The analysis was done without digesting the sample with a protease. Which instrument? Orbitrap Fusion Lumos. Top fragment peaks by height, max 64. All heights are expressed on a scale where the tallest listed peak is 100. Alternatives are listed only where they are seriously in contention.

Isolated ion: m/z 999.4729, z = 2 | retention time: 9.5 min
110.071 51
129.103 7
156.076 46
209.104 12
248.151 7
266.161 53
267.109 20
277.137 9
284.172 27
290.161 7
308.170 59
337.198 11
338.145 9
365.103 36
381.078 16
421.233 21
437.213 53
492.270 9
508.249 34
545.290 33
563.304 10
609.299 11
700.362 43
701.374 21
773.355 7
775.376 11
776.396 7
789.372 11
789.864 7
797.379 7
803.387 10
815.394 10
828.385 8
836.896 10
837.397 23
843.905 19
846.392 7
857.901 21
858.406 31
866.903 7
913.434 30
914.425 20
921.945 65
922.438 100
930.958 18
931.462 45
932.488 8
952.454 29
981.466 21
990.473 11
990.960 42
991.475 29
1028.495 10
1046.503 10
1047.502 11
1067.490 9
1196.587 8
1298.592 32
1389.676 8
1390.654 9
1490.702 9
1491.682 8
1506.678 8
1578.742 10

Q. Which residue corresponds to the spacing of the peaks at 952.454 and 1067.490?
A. They sit 115.036 apart, and that matches aspartate (D) (residue mass 115.027).

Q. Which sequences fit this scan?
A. AVHEATGHKDHDHAAHKH
P(correct): 99%

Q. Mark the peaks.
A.
921.945: b17^2+
308.170: b3
437.213: b4
266.161: y2-H2O
110.071: Imm-H
156.076: y1
931.462: b9
700.362: y6
990.960: p-NH3^2+
508.249: b5
1298.592: b12
858.406: b16^2+ M+1
913.434: b17-NH3^2+
952.454: y8
284.172: y2
421.233: y3
857.901: b16^2+
267.109: internal HE
914.425: y16^2+
209.104: internal HA
337.198: internal AHK
609.299: b6
990.473: p-H2O^2+
1047.502: b10 M+1
789.372: b15^2+
563.304: y5
803.387: b8
1046.503: b10
1028.495: b10-H2O
836.896: y15-H2O^2+
815.394: y7
1067.490: y9
338.145: internal HEA
1490.702: y13
492.270: y4
1506.678: b14
1389.676: y12
797.379: y7-H2O
290.161: b3-H2O

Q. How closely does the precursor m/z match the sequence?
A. That is an error of -2.6 ppm, since the calculated m/z is 999.4755.

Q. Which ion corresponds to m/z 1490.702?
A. It is y13 at m/z 1490.702: the last 13 residues (TGHKDHDHAAHKH), charge 1+.

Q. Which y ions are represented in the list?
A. y1, y2, y3, y4, y5, y6, y7, y8, y9, y12, y13 and y16.

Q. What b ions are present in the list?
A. b3, b4, b5, b6, b8, b9, b10, b12, b14, b15, b16 and b17.